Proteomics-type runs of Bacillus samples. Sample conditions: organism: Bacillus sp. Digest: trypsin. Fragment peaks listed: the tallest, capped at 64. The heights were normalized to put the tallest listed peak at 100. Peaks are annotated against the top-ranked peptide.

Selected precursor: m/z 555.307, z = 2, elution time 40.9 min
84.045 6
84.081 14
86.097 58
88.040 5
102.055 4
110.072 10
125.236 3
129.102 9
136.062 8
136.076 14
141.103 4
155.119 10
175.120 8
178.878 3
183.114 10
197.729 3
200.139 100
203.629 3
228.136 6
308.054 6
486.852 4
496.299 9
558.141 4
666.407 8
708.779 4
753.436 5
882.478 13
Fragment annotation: y1 +R 175.120 | y4 +AHI 496.299 | y6 +GI 666.407 | y7 +S 753.436 | y8 +E 882.478 | b2 +NI 228.136 | a2 200.139 | immonium E-H2O 84.045 | immonium L/I 86.097 | immonium E 102.055 | immonium H 110.072
Assignment: NIESGIAHIR, near certain, 99%
Molecular formula: C47H80N16O15
Theoretical neutral mass: 1108.5989 Da
Backbone bonds with an ion: 5 of 9
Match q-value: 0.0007
Stretches of unproven order: N1-I2, G5-I6, A7-I9